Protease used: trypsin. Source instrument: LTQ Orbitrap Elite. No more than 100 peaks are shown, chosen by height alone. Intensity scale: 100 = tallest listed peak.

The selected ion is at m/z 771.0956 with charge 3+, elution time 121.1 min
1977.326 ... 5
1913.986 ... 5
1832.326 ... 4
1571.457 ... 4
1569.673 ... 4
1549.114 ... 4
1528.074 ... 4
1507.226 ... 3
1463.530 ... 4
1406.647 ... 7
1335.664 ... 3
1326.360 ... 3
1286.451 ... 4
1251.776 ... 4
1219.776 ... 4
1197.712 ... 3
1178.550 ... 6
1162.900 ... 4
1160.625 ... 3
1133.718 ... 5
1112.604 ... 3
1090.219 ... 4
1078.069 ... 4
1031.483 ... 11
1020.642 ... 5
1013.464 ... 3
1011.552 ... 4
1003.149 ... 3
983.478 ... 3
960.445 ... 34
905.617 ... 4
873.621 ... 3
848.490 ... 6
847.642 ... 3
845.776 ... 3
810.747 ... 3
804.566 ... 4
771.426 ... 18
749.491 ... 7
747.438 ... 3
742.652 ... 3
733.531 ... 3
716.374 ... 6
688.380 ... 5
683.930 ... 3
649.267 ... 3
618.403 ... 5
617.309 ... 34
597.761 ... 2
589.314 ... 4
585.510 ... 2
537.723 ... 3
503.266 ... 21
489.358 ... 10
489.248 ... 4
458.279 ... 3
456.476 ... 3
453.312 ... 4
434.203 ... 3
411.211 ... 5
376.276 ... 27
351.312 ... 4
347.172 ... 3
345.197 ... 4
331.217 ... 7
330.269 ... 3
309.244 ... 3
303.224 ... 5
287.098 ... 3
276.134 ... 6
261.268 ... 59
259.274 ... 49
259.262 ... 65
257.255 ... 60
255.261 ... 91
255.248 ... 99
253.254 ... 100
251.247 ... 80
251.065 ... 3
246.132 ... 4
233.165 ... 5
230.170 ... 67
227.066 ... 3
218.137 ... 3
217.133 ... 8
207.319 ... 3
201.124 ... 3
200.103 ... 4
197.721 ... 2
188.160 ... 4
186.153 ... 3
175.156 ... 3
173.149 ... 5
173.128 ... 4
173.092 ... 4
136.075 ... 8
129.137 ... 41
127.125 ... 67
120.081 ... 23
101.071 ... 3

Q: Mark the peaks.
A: y1 376.276; y2 733.531; y3 804.566; y4 905.617; y4(2+) 453.312; y5 1020.642; y6 1133.718; b1 331.217; b3 503.266; b4 617.309; b5 716.374; b7 960.445; b8 1031.483; b9 1178.550; b11 1406.647; b8-H2O 1013.464; a1 303.224; a4 589.314; a5 688.380; immonium F 120.081; intact tag 230.170; reporter ion 127.125; reporter ion 129.137

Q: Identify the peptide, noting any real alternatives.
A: [TMT6plex]-TGDNVEDAFLDTAK[TMT6plex]K[TMT6plex], 0.99

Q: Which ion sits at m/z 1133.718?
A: The signal at m/z 1133.718 is annotated y6: the last 6 residues (LDTAKK), charge 1+.

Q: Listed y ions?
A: y1, y2, y3, y4, y5 and y6.

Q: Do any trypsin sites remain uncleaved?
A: The missed-cleavage count is 1, with no cut after K14.